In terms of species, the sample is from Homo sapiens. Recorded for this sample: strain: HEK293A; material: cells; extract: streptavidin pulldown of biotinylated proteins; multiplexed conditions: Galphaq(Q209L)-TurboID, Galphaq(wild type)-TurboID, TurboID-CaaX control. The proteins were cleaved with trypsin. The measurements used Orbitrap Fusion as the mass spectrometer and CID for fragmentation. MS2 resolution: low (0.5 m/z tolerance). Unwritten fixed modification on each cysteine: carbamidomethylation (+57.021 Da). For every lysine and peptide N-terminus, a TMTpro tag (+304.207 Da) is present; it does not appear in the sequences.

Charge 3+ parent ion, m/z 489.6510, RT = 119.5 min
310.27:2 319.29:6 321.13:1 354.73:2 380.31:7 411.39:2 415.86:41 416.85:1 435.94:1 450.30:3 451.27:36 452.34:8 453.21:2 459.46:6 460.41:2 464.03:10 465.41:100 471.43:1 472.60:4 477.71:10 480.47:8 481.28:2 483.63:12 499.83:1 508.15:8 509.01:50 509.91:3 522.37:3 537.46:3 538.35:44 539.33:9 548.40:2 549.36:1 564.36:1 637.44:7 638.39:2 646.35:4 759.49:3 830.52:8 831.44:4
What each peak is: 319.29 y3^2 | 354.73 y4^2 | 380.31 b4^2 | 411.39 y5^2 | 415.86 b5^2 | 451.27 y1 | 452.34 y1 isotope | 465.41 b6^2 | 483.63 prec-H2O^3 | 509.01 b7^2 | 538.35 y2 | 539.33 y2 isotope | 637.44 y3 | 638.39 y3 isotope | 646.35 b3 | 759.49 b4 | 830.52 b5 | 831.44 b5 isotope
Matches:
1. ELVLAVSK 99%
Error: -3.6 ppm
Species: Homo sapiens
Precursor neutral mass: 1465.931 Da